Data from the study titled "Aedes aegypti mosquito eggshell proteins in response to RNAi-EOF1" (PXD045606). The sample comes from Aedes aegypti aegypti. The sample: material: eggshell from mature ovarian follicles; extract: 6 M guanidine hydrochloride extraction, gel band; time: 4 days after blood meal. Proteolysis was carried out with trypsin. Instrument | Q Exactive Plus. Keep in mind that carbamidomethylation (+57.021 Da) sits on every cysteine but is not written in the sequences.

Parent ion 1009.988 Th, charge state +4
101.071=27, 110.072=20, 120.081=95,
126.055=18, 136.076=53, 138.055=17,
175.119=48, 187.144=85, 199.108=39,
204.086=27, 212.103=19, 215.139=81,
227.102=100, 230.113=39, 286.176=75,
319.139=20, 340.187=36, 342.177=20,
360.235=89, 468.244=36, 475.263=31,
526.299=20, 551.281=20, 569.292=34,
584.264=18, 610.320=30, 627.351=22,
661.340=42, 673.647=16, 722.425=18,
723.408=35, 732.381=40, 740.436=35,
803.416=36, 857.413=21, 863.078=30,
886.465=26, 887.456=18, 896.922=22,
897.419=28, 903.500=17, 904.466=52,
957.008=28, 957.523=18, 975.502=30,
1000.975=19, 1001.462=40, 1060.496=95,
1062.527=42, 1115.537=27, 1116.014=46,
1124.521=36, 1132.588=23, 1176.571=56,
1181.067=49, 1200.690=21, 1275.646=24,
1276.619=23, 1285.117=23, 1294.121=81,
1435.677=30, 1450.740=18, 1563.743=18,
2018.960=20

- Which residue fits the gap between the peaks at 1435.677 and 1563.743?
  The spacing of 128.066 matches glutamine (Q), whose residue mass is 128.059.

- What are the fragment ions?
  175.119 y1 +R; 360.235 y3 +GK; 475.263 y4 +D; 661.340 y5 +W; 732.381 y6 +A; 803.416 y7 +A; 904.466 y8 +T; 975.502 y9 +A; 1062.527 y10 +S; 1176.571 y11 +N; 1275.646 y12 +V; 1435.677 y13 +C; 1563.743 y14 +Q; 896.922 y16++ +TQ; 2018.960 y18 +PE; 673.647 y18+++; 1060.496 y19++ +T; 1124.521 y20++ +Q; 1181.067 y21++ +L; 1294.121 y23++ +PE; 863.078 y23+++; 215.139 b2 +TL; 286.176 b3 +A; 627.351 b6 +LNN; 740.436 b7 +L; 903.500 b8 +Y; 1132.588 b10 +TQ; 1450.740 b13 +FGN; 1000.975 y18-H2O++; 1001.462 y18-NH3++; 1115.537 y20-H2O++; 1116.014 y20-NH3++; 1285.117 y23-H2O++; 610.320 b6-NH3; 722.425 b7-H2O; 723.408 b7-NH3; 886.465 b8-NH3; 187.144 a2; 199.108 int(TP); 212.103 int(NP); 227.102 int(PE); 230.113 int(TQ); 319.139 int(FGN); 340.187 int(PEL); 342.177 int(LNN); 468.244 int(PELQ); 569.292 int(PELQT); 584.264 int(PETQQ); 101.071 immonium Q; 120.081 immonium F; 136.076 immonium Y; 897.419 y16++ isotope

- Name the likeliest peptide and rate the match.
  TLALNNLYTQFGNPELQTPETQQCVNSATAAWDGKR
Probability: 0.99
Other candidates: none close